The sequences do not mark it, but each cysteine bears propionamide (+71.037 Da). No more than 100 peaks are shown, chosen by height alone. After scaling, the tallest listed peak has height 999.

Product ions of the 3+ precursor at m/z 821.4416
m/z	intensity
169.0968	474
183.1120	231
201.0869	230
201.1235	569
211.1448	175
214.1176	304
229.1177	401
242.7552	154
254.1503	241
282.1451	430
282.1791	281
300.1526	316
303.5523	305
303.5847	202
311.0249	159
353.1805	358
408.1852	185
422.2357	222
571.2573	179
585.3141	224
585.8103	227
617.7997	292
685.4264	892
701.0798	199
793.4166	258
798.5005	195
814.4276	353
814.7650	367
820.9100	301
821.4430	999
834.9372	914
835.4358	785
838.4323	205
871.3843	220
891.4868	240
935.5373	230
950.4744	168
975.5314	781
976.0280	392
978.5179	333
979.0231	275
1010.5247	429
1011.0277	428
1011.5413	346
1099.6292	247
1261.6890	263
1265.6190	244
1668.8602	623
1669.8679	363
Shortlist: {"EVAAAAPALPFYYYHIPALTGVK": 0.90}
Elemental formula: C120H176N26O30 | Theoretical neutral mass: 2461.3046 Da | Intensity explained: 51% | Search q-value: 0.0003
Interpreted peaks: 834.9372 is y14++, 685.4264 is y7, 835.4358 is y14++ isotope, 975.5314 is y17++, 1668.8602 is y14, 201.1235 is a2, 169.0968 is AP internal, 282.1451 is b3-H2O, 229.1177 is b2, 976.0280 is y17++ isotope, 1669.8679 is y14 isotope, 353.1805 is b4-H2O, 300.1526 is b3, 214.1176 is AAA internal, 282.1791 is PAL internal, 1261.6890 is y11, 891.4868 is b10, 798.5005 is y8, 211.1448 is LP internal

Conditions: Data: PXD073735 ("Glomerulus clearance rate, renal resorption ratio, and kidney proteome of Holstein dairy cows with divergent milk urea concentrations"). Sample organism: Bos taurus. The sample: strain: German Holstein; material: kidney cortex and medulla; medium: total mixed ration, 15% crude protein. The digesting enzyme was trypsin. Which instrument? Q Exactive HF.